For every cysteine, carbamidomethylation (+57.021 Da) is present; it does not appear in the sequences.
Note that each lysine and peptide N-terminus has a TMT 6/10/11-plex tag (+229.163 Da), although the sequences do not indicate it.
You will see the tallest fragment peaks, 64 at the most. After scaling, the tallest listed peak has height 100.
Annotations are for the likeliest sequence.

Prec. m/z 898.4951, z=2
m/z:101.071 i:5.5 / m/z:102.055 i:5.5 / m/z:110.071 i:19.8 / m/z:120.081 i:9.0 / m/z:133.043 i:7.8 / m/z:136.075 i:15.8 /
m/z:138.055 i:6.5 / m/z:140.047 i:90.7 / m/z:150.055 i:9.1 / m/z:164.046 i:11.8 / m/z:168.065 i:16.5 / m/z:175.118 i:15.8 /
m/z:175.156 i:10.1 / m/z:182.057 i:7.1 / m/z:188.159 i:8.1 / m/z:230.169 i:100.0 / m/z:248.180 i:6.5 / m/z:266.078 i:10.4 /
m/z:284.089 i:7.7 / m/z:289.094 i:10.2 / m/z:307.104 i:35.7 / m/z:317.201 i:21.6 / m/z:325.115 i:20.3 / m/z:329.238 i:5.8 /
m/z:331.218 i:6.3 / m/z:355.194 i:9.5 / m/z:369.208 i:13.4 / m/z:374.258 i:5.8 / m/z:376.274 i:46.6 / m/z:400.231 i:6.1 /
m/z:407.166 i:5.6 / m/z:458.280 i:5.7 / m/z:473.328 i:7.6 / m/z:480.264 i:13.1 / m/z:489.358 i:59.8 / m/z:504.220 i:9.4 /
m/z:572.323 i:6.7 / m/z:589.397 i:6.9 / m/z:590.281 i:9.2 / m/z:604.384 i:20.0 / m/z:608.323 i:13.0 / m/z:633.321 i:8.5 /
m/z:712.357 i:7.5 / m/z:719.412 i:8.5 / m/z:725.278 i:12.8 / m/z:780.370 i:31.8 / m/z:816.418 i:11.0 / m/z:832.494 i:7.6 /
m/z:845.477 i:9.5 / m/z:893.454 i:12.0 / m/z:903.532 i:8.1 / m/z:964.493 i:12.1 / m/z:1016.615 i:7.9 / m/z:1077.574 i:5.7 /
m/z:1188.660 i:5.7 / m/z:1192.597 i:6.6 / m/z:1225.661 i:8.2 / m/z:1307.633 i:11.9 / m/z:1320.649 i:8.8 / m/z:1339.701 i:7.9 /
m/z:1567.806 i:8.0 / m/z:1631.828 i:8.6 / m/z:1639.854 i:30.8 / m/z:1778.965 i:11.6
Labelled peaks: 376.274 = y1, 489.358 = y2, 604.384 = y3, 719.412 = y4, 832.494 = y5, 903.532 = y6, 1016.615 = y7, 1188.660 = y9, 317.201 = b1, 480.264 = b2, 608.323 = b3, 780.370 = b5, 893.454 = b6, 964.493 = b7, 1077.574 = b8, 1192.597 = b9, 1307.633 = b10, 101.071 = imm. Q, 136.075 = imm. Y, 230.169 = intact tag
Best candidate: SYQGDIAIDDLK
Conf.: 99%
Formula: C74[13C]8H132N16[15N]2O26; Calculated mass: 1794.9769 Da; Precursor error: -0.7 ppm; Backbone bonds with an ion: 10 of 11; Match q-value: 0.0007; Protein: Uncharacterized protein (NEMVEDRAFT_v1g198667, A7RL30); Residues: 3822-3833; Observed mass: 1794.976 Da; Specificity: one end was not made by the enzyme

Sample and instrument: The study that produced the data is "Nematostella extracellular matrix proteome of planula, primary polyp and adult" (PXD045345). Sample origin: Nematostella vectensis. Sample details: material: decellularized mesoglea (extracellular matrix). The digestion used trypsin. The instrument in this experiment was Q Exactive.